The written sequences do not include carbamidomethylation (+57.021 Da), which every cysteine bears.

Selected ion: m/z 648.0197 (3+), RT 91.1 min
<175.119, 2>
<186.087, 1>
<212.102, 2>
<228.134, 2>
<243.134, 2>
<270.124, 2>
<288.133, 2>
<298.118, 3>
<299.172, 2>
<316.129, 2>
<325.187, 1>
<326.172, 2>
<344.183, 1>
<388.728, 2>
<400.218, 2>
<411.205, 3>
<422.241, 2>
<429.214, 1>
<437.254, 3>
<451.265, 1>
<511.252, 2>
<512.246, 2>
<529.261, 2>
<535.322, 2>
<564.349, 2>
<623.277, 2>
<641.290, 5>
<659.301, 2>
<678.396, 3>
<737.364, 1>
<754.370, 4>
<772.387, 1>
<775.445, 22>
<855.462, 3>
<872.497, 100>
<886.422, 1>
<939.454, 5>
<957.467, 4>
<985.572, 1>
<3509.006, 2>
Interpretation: EWLETINALPPNLIYR
Reliability: 99%
Modified residues: none; Theoretical neutral mass: 1941.0360 Da; Matched intensity: 91%; Protein: 5'-nucleotidase (SMACR_07294, A0A8S8ZNS7); Protein positions: 185-200; Species: Sordaria macrospora
Fragment annotation:
- y7, 872.497
- y6, 775.445
- b8-H2O, 939.454
- b5-H2O, 641.290
- b8, 957.467
- b6-H2O, 754.370
- y7-NH3, 855.462
- b3-H2O, 411.205
- b2-H2O, 298.118
- y5, 678.396
- b5, 659.301
- PPNLI internal, 535.322
- LET-H2O internal, 326.172
- y4, 564.349
- IN internal, 228.134
- b2, 316.129
- TINA internal, 400.218
- LE internal, 243.134
- INA internal, 299.172
- a2, 288.133
- y1, 175.119
- LPPN internal, 422.241
- PN internal, 212.102
- b3, 429.214
- b6, 772.387
- y8, 985.572
- b7, 886.422
- LET internal, 344.183
- y3, 451.265
- NA internal, 186.087
- PNL internal, 325.187

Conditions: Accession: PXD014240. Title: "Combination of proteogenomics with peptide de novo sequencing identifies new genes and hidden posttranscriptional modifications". Species of origin: Sordaria macrospora. Conditions of this sample: strain: R19027 (wild type); genotype: wild type; genome: PRJNA391581; material: mycelium; time: 7 days; medium: BMM liquid medium; method: trypsin digestion, pH 8. Digestion protease: trypsin.